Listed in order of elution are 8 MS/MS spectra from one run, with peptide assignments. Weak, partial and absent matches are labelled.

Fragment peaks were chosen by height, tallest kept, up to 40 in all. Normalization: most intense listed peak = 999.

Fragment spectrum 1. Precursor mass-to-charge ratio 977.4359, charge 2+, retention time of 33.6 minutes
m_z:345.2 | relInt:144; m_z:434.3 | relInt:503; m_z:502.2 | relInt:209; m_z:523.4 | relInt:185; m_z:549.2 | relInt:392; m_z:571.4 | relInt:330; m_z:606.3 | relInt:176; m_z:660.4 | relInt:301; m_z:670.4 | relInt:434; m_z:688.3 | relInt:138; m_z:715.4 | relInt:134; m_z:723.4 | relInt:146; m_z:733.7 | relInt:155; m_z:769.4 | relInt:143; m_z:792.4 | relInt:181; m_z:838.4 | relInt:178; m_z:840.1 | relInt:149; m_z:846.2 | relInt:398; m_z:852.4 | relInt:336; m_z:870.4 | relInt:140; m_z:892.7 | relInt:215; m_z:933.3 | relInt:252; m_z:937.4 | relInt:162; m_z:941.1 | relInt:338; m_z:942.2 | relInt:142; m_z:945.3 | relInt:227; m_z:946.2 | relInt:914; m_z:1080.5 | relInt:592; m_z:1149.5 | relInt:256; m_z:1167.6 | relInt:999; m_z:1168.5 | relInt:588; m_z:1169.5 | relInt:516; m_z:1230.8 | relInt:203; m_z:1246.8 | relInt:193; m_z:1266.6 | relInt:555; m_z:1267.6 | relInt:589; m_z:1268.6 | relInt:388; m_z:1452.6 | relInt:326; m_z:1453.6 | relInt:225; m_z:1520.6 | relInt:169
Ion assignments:
1167.6 y11
1080.5 y10
1168.5 y11 13C
1266.6 y12
434.3 y4
670.4 b7-18
549.2 y5
852.4 y8
1452.6 y14
1149.5 y11-18
1453.6 y14 13C
502.2 b5
1520.6 b15
769.4 b8-18
688.3 b7
Likeliest peptide: PEGAM[+15.9949]SVVSVETSDDGTTR
Conf.: 90%
Mass error: -3.1 ppm
Protein match: Catenin delta-1 (CTNND1, O60716)
Protein positions: 117-135
Stretches of unproven order: P1-M5, S6-V7, V10-E11, T12-D14, G16-R19

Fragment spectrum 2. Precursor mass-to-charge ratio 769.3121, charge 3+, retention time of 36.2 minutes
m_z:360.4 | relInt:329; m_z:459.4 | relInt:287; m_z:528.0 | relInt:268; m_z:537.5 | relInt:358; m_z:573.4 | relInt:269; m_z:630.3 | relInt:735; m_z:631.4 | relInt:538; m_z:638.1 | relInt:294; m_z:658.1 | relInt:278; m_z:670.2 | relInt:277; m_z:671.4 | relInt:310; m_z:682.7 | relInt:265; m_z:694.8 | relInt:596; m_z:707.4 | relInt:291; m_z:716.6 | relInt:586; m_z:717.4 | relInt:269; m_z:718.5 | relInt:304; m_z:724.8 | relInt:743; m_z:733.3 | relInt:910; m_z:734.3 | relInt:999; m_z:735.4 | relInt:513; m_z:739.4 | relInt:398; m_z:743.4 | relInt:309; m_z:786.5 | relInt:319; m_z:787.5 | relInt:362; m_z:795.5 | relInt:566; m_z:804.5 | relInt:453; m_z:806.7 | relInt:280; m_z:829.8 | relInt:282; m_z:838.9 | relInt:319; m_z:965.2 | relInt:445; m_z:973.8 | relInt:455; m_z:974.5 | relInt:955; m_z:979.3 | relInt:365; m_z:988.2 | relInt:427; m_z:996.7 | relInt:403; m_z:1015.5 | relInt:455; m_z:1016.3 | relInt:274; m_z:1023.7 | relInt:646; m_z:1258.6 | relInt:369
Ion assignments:
1023.7 b17^2
795.5 b12^2
973.8 b16^2
1015.5 b8
804.5 y8
996.7 y17^2
739.4 b6-18
1258.6 b9
360.4 y3
838.9 b13^2
459.4 y4
829.8 b13-18^2
573.4 y5
Likeliest peptide: WQPDTEEEY[+79.9663]EDSSGNVVNK
Conf.: 85%
Alternatives: WQPDT[+79.9663]EEEYEDSSGNVVNK 10%
Mass error: +3.7 ppm
Protein match: Splicing factor 3A subunit 3 (SF3A3, Q12874)
Protein positions: 471-489
Stretches of unproven order: W1-Q2, P3-E8, E10-D11, N18-K19

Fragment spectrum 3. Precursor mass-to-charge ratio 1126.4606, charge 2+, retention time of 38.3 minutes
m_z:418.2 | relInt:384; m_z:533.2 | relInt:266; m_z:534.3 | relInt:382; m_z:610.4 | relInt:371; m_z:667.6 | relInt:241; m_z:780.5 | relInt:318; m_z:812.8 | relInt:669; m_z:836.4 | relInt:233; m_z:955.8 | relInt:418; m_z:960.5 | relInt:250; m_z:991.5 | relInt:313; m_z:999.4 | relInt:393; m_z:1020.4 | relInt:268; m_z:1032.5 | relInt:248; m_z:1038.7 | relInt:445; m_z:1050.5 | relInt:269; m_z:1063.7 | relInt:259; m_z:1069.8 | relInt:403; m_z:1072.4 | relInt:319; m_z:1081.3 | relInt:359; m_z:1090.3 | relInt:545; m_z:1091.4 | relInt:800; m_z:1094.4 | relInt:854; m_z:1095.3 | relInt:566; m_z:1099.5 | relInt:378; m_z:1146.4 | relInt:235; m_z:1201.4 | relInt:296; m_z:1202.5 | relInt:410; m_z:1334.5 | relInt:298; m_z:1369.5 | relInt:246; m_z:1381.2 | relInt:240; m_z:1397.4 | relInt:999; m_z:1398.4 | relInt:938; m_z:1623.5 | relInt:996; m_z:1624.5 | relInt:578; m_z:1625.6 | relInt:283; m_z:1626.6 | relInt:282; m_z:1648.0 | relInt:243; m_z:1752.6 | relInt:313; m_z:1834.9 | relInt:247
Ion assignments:
1397.4 y11
1623.5 y13
1398.4 y11 13C
812.8 y13^2
1624.5 y13 13C
955.8 y16^2
999.4 y17^2
418.2 y2
610.4 b7-18
1752.6 y14
1201.4 y9
1050.5 b11
1020.4 y8-18
533.2 y3
1032.5 b11-18
836.4 b9-18
Likeliest peptide: GPVSGTEPEPVYSM[+15.9949]EAADY[+79.9663]R with an M+1 precursor
Conf.: 95%
Alternatives: GPVSGTEPEPVYS[+79.9663]M[+15.9949]EAADYR with an M+1 precursor 5%
Protein match: Src substrate cortactin (CTTN, Q14247)
Protein positions: 435-454
Stretches of unproven order: G1-V3, G5-T6, P8-E9, P10-V11, Y12-A17, Y19-R20

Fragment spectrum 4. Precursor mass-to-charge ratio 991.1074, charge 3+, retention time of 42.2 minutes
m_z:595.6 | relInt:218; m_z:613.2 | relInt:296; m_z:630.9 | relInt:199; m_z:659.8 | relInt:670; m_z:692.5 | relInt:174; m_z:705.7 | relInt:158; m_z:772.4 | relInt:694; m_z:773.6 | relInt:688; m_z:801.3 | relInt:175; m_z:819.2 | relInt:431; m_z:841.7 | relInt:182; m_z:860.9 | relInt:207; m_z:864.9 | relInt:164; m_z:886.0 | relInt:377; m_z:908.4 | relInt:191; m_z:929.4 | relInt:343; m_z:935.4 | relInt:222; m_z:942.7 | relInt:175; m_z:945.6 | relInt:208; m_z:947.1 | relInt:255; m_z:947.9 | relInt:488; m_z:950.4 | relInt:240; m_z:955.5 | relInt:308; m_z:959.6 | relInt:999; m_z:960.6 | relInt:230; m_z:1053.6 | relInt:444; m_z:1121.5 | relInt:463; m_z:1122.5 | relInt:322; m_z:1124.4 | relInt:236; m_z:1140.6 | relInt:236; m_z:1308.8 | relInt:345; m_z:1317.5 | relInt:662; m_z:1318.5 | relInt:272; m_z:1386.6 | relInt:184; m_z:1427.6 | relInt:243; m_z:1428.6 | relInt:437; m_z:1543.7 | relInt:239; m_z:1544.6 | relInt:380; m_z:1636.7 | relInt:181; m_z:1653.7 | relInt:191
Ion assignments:
959.6 y17^2
772.4 y13^2
1317.5 y11 or b24^2
1121.5 y9
1053.6 b9
1428.6 y12-18
1122.5 y9 13C
1427.6 b13
950.4 y17-18^2
1543.7 y13
1124.4 b20^2
1140.6 b10
1653.7 b15
Likeliest peptide: AELSY[+79.9663]RGPVSGTEPEPVYSM[+15.9949]EAADYR with an M+1 precursor
Conf.: 45%
Alternatives: AELS[+79.9663]YRGPVSGTEPEPVYSM[+15.9949]EAADYR with an M+1 precursor 30%; something else 25%

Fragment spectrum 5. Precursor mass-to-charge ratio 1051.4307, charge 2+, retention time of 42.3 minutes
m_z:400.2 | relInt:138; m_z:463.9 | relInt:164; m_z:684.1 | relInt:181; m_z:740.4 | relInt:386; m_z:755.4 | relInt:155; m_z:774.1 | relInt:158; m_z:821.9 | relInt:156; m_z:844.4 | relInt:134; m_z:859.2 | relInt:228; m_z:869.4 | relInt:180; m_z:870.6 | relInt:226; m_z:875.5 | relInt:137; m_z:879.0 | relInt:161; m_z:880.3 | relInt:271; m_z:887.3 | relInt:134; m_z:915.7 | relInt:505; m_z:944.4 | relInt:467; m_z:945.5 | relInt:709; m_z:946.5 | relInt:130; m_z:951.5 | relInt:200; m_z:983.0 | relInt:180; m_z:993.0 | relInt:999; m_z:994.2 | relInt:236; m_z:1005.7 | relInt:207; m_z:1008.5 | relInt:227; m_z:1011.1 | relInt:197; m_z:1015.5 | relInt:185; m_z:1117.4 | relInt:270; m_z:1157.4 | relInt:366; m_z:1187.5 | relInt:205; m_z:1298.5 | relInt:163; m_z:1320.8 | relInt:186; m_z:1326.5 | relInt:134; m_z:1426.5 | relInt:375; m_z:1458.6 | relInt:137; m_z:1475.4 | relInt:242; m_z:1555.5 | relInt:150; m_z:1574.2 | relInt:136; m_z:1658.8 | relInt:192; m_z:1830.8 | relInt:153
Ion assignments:
915.7 y16^2
944.4 y8
740.4 y6
1157.4 b11
880.3 y15^2
1187.5 y9
1658.8 b16-98
1015.5 y18^2
869.4 y7-18
1298.5 y10-17
774.1 y13-98^2
1555.5 y12-18
400.2 b5
887.3 y7
Likeliest peptide: AAEAGGAEEQY[+79.9663]GFLTT[+79.9663]PTK with an M+1 precursor
Conf.: 65%
Alternatives: AAEAGGAEEQY[+79.9663]GFLT[+79.9663]TPTK with an M+1 precursor 20%; AAEAGGAEEQY[+79.9663]GFLTTPT[+79.9663]K with an M+1 precursor 10%
Protein match: Microtubule-associated protein 1B (MAP1B, P46821)
Protein positions: 1052-1070

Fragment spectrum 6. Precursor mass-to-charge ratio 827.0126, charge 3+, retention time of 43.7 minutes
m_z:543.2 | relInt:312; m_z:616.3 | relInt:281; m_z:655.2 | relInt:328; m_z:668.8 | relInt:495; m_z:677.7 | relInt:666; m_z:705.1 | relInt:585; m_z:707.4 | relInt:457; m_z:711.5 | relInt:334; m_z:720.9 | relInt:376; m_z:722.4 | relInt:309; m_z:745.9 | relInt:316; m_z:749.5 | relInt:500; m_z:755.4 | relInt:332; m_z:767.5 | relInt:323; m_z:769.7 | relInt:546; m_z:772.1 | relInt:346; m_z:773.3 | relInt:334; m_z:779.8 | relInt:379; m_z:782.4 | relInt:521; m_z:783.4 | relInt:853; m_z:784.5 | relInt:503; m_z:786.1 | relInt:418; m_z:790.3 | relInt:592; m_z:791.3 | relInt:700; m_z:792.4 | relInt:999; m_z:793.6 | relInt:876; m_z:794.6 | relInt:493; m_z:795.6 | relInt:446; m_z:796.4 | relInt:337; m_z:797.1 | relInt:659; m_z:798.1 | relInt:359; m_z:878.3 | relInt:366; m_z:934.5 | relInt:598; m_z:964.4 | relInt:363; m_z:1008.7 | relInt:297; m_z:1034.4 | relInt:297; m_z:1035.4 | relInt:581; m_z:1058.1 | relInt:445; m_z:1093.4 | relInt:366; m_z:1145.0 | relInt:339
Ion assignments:
792.4 y7
769.7 b14^2
707.4 b7-98
1058.1 b19^2
720.9 b14-98^2
722.4 y12^2
1034.4 b10
1008.7 b19-98^2 or y9-98
Likeliest peptide: RLS[+79.9663]PPSSSAASSYS[+79.9663]FSDLNSTR with an M+2 precursor
Conf.: 15%
Alternatives: RLS[+79.9663]PPSSSAASS[+79.9663]YSFSDLNSTR with an M+2 precursor 10%; something else 75%

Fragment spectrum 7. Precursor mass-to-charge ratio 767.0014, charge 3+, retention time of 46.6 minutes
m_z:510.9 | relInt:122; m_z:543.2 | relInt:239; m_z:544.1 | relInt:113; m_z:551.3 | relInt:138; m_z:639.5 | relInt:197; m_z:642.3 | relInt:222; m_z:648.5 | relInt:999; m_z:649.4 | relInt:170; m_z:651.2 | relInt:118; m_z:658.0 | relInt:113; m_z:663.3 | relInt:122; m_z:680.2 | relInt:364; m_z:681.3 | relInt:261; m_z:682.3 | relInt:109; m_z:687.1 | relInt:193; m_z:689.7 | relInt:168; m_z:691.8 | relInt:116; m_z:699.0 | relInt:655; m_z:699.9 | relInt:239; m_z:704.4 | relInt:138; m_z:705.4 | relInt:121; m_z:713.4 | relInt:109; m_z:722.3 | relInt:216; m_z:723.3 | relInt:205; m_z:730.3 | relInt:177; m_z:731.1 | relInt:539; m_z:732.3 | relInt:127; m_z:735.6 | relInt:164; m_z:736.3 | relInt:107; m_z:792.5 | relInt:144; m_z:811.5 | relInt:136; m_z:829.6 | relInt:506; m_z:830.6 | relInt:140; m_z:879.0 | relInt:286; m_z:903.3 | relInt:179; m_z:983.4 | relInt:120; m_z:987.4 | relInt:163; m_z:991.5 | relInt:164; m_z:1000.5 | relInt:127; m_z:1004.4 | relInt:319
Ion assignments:
648.5 y12^2
699.0 y13^2
829.6 y15^2
680.2 y5
1004.4 b8
879.0 y16^2
543.2 b4
642.3 b5
903.3 b7
987.4 b8-17
551.3 y4
1000.5 y17^2
663.3 y5-17
544.1 b4 13C
Likeliest peptide: GELY[+79.9663]VFNTPSGTSSVETQM[+15.9949]R
Conf.: 90%
Mass error: -2.2 ppm
Protein match: GRB2-associated-binding protein 1 (GAB1, Q13480)
Protein positions: 282-301
Stretches of unproven order: G1-L3, F6-N7, P9-V15, T17-R20

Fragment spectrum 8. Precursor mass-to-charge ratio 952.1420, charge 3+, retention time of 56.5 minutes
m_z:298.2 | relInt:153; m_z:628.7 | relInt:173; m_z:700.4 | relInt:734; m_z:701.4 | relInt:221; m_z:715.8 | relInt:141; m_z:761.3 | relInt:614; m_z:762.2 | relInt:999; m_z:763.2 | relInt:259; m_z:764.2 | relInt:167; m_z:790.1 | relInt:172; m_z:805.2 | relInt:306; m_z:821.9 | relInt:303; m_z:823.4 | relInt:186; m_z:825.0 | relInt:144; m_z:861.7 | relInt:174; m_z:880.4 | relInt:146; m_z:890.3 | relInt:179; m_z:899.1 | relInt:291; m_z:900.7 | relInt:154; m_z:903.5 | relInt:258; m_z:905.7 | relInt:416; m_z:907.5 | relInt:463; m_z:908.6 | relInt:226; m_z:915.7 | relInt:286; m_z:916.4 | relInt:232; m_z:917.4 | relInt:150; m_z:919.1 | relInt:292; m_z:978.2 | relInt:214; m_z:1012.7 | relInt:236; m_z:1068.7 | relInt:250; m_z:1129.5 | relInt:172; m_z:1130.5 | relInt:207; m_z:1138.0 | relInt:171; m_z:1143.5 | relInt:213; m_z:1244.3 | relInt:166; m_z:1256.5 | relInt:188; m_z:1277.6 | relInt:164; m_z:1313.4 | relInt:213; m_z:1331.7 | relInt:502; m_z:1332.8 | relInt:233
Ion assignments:
700.4 y6
761.3 y13^2
1331.7 b13
805.2 y14^2
919.1 y16^2
903.5 b9
1012.7 b19^2
1332.8 b13 13C
701.4 y6 13C
1143.5 y9
1256.5 y10
628.7 y10^2
790.1 b16-18^2
1129.5 b11
298.2 b3
Likeliest peptide: LPSPPGPQELLDSPPALY[+79.9663]AEPLDSLR with an M+2 precursor
Conf.: 90%
Protein match: Docking protein 1 (DOK1, Q99704)
Protein positions: 279-304
Stretches of unproven order: L1-S3, P4-E9, P14-A16, Y18-A19, P21-R26

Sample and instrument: Source organism: Homo sapiens. Sample conditions: strain: HEK293 SHP2 knockout; material: cells; genotype: SHP2 C459S/D425A substrate-trapping mutant. Proteolysis was carried out with trypsin. MS2 spectra: CID, acquired on LTQ Orbitrap Velos. Fragment tolerance: 0.5 m/z.